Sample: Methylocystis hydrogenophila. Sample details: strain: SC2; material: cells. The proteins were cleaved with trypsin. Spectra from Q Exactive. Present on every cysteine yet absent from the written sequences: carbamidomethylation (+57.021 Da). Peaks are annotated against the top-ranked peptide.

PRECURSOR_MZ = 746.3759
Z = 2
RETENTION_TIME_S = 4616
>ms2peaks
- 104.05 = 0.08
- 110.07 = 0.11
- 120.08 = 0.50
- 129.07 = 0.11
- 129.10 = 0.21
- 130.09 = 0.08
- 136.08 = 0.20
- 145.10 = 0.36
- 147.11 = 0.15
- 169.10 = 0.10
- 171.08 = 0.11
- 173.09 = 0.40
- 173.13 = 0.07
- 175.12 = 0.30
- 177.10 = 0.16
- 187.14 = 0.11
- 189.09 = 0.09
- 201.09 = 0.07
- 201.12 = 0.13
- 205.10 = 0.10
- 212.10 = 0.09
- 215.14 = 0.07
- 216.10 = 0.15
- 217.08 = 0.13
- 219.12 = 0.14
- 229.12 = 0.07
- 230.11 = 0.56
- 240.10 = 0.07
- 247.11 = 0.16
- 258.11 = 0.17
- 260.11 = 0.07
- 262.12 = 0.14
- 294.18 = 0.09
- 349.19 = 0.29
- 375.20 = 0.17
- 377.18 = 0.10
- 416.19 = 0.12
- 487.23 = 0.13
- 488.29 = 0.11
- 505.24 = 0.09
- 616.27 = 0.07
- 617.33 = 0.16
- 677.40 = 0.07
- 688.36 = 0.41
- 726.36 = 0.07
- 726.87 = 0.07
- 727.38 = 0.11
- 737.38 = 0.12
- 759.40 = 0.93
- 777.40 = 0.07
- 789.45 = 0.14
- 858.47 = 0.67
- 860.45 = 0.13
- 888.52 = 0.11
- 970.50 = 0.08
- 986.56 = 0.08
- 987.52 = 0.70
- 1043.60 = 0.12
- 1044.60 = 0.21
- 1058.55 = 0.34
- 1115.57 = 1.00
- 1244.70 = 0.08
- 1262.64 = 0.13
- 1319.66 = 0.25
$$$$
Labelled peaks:
y1 +R: 175.12
y3 +AE: 375.20
y5 +EI: 617.33
y6 +A: 688.36
y7 +A: 759.40
y8 +V: 858.47
y9 +E: 987.52
y10 +A: 1058.55
y11 +G: 1115.57
y12 +F: 1262.64
y13 +G: 1319.66
b2 +TA: 173.09
b3 +G: 230.11
b4 +F: 377.18
b6 +GA: 505.24
b3-H2O: 212.10
b5-H2O: 416.19
b6-H2O: 487.23
b7-H2O: 616.27
a2: 145.10
a4: 349.19
prec-H2O 2+: 737.38
internal AG: 129.07
internal GF-CO: 177.10
internal AE: 201.09
internal EV-CO: 201.12
internal GF: 205.10
internal EV: 229.12
internal GAE-H2O: 240.10
internal GAE: 258.11
internal GFG: 262.12
F immonium: 120.08
Best match: TAGFGAEVAAEIAER (almost certain)
Modified residues: none; Elemental formula: C64H102N18O23; Matched intensity: 71%; Cleavages seen: 11 of 14; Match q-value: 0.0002; Neutral mass: 1490.737 Da